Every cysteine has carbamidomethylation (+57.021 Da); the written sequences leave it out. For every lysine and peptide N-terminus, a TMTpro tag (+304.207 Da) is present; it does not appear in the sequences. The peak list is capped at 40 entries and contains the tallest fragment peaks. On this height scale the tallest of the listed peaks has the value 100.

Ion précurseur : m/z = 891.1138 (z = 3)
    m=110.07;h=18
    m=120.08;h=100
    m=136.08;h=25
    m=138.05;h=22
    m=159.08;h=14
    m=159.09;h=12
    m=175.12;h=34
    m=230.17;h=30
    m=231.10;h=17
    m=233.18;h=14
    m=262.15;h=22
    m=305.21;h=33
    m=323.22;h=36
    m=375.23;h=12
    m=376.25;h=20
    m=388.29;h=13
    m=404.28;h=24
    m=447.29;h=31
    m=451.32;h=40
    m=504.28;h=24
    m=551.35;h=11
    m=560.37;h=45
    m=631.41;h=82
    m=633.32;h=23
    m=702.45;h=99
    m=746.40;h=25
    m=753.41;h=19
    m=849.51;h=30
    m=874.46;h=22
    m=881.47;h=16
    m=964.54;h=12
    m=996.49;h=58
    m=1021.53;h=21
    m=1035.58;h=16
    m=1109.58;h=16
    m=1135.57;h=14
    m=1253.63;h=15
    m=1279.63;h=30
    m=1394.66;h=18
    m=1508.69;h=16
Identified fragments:
- 120.08: imm F
- 702.45: b5+
- 631.41: b4+
- 560.37: b3+
- 175.12: y1+
- 305.21: cleaved tag
- 447.29: b2+
- 849.51: b6+
- 1279.63: y11+
- 746.40: y6+
- 504.28: y4+
- 633.32: y5+
- 874.46: y7+
- 262.15: y2+
- 1021.53: y8+
- 376.25: b1+
- 1394.66: y12+
- 1508.69: y13+
- 1035.58: b8+
- 1135.57: y9+
- 375.23: y3+
- 964.54: b7+
Peptide matches: {"AALAAFN[+0.9840]AQNN[+0.9840]GSNFQLEEISR": "probable, 95%"}
Mods: deamidation on N7 and deamidation on N11; Theoretical neutral mass: 2670.3210 Da; Bond coverage: 20 of 21; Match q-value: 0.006; Protein match: Alpha-2-HS-glycoprotein (AHSG, P02765); Organism: Homo sapiens; Residues the ladder does not order: G12-S13

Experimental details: This sample is of Homo sapiens origin. The proteins had been digested by trypsin. Setup: Orbitrap Exploris 480, HCD.